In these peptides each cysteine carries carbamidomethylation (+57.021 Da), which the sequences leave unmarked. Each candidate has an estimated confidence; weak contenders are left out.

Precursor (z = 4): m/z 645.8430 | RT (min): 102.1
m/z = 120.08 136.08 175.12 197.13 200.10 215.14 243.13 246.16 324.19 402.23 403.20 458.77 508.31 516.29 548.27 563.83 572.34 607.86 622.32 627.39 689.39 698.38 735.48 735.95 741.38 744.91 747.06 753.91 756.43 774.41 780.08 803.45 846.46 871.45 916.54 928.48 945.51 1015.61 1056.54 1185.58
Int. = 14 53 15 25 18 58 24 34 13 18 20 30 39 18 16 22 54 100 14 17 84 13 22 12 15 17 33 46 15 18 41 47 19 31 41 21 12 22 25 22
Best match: ELVFK[+28.0313]EDGQEYAQVIK[+28.0313]MLGNGR, fairly confident, 85%
PTMs: dimethylation on K5 and dimethylation on K16
Molecular formula: C115H186N30O35S
Precursor mass error: +0.4 ppm
Share of listed intensity explained: 86%
Bonds covered: 13 of 21
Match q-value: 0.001
Neutral mass: 2579.343 Da
Assignments:
* 607.86 = y11++
* 689.39 = y12++
* 215.14 = a2
* 572.34 = y10++
* 136.08 = immonium Y
* 803.45 = y7
* 753.91 = y13++
* 916.54 = y8
* 780.08 = y20+++
* 508.31 = y9++
* 747.06 = y19+++
* 871.45 = b7-H2O
* 458.77 = y8++
* 1056.54 = b9-H2O
* 243.13 = b2
* 1185.58 = b10-H2O
* 563.83 = y10-NH3++
* 1015.61 = y9
* 928.48 = b8-H2O
* 403.20 = y4
* 846.46 = y15++
* 402.23 = y7++
* 516.29 = y5
* 200.10 = internal-AQ
* 744.91 = y13-H2O++
* 627.39 = b5-H2O
* 548.27 = internal-FK[+28.0313]ED
* 175.12 = y1
* 756.43 = b6-H2O
* 120.08 = immonium F
* 324.19 = b3-H2O

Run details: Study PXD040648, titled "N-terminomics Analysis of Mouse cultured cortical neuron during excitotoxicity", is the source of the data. Species: Mus musculus. Sample conditions: strain: C57BL/6; material: primary cortical neurons (embryonic, 7 days in vitro); medium: neurobasal medium with B27; extract: N-terminal peptide enrichment (TAILS); fraction: fraction 2. Digestion protease: trypsin. The peptide ions were fragmented by HCD; the mass spectrometer was LTQ Orbitrap.